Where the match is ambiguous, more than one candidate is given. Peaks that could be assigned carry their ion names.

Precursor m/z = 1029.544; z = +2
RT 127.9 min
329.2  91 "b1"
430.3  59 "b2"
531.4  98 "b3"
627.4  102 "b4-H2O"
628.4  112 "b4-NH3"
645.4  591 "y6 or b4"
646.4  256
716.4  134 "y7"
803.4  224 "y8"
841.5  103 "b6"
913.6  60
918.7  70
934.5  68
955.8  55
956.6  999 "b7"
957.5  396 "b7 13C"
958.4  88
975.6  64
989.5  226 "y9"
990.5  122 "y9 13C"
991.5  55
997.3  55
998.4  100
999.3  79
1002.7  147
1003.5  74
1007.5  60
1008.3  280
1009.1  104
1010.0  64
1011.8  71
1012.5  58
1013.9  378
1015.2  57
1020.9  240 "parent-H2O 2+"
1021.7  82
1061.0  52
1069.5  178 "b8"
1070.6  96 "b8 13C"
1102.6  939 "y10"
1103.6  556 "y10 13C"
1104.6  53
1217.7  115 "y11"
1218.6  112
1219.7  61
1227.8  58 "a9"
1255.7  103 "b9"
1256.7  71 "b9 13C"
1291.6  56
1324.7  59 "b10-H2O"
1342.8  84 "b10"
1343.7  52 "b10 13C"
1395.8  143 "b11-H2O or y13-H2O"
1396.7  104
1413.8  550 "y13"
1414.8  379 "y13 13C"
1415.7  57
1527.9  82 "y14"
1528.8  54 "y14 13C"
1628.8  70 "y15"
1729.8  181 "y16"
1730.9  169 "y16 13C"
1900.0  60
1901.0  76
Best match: [TMT6plex]-VTTNPVDLWSAPSSQAR [99%]
Elemental formula: C87[13C]4H145N24[15N]O29 | Calculated mass: 2057.0745 Da | Explained intensity: 72% | Bond coverage: 9 of 16 | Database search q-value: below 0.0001 | Protein's organism: Homo sapiens | Observed mass: 2057.073 Da | Residues the ladder does not order: P5-V6, A11-R17

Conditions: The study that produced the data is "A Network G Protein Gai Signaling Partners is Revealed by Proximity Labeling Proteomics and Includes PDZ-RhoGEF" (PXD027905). The sample comes from Homo sapiens. The study used BioID2 proximity labeling in intact cells to find proteins that selectively interact with the GTP-bound (active) form of Gαi1. Biotinylated proteins from cells expressing BioID2-tagged Gαi1 constructs, including a constitutively active mutant, were compared by TMT 10-plex quantitative proteomics. All conditions are multiplexed in one pooled, fractionated sample. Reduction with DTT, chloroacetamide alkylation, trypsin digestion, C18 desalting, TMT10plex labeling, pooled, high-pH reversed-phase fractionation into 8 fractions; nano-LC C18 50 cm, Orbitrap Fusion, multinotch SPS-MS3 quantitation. The protein sample was treated with trypsin for digestion. Recorded with CID fragmentation (instrument: Orbitrap Fusion). Low-resolution MS/MS; allow 0.5 m/z on fragment masses.